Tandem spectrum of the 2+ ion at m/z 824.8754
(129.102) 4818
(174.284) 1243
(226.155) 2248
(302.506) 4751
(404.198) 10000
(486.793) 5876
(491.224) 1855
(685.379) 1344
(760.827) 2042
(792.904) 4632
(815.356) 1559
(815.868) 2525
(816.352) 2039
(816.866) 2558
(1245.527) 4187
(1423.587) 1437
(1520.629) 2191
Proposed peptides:
  KPEDEDTETLSPC(+57.02)K, 90%
Modified residues: carbamidomethylation on C13
Formula: C67H109N17O29S
Monoisotopic mass: 1647.7298 Da
Mass error: +3.9 ppm
Share of listed intensity explained: 63%
Protein's organism: Nasonia vitripennis
Residues whose order the peaks leave open: E3-T7, E8-L10, P12-K14
Peak assignments: y(1)-H2O 129.102 | b(2) 226.155 | y(3) 404.198 | y(4) 491.224 | y(13) 2+ 760.827 | b(7) 815.356 | p-H2O 2+ 815.868 | p-NH3 2+ 816.352 | b(11) 1245.527 | y(12) 1423.587 | y(13) 1520.629

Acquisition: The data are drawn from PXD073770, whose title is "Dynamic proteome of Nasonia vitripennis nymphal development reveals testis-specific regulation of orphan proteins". Sampled organism(s): Nasonia vitripennis. Proteins were proteolysed with trypsin. Data acquired on Q Exactive HF.